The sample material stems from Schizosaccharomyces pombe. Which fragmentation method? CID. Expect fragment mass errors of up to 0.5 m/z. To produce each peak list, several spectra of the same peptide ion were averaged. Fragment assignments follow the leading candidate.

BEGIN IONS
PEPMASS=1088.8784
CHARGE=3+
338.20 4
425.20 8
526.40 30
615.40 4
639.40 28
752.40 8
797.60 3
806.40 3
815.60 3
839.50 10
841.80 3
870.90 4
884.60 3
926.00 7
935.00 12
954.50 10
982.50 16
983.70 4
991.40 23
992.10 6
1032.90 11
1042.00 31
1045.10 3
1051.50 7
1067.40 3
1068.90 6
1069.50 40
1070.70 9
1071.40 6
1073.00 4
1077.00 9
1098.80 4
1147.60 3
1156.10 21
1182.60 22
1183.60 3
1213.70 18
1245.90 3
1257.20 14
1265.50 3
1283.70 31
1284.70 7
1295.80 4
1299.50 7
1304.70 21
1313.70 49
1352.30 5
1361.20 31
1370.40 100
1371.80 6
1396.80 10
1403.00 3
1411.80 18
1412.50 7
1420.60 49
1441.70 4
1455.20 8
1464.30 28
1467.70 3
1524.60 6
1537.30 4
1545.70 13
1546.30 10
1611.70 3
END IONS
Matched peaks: 338.20 [y2]; 425.20 [y3]; 526.40 [y4]; 639.40 [y5]; 752.40 [y6]; 839.50 [y7]; 954.50 [y8]; 1069.50 [y9]; 1182.60 [y10]; 1283.70 [y11]; 1396.80 [y12]; 1467.70 [y13]; 615.40 [b5]; 1299.50 [b12]; 1441.70 [b14]; 1611.70 [b16]; 806.40 [b16^2]; 870.90 [b17^2]; 935.00 [b19^2]; 991.40 [b20^2]; 1042.00 [b21^2]; 1098.80 [b22^2]; 1156.10 [b23^2]; 1213.70 [b24^2]; 1257.20 [b25^2]; 1313.70 [b26^2]; 1370.40 [b27^2]; 1420.60 [b28^2]; 1464.30 [b29^2]; 1545.70 [b30^2]; 1051.50 [y9-H2O]; 926.00 [b19-H2O^2]; 1304.70 [b26-H2O^2]; 1361.20 [b27-H2O^2]; 1411.80 [b28-H2O^2]; 982.50 [b9-H2O or b20-H2O^2]; 1032.90 [y20^2 or b21-H2O^2]; 1070.70 [y9 M+1]; 1284.70 [y11 M+1]
Proposed sequence: GFC(+57.02)HLSIGQEAVAAGIEGAITLDDSIITSYR
Estimated confidence: confident
PTMs: carbamidomethylation on C3
Chemical formula: C142H226N38O48S
Theoretical neutral mass: 3263.6132 Da
Share of listed intensity explained: 86%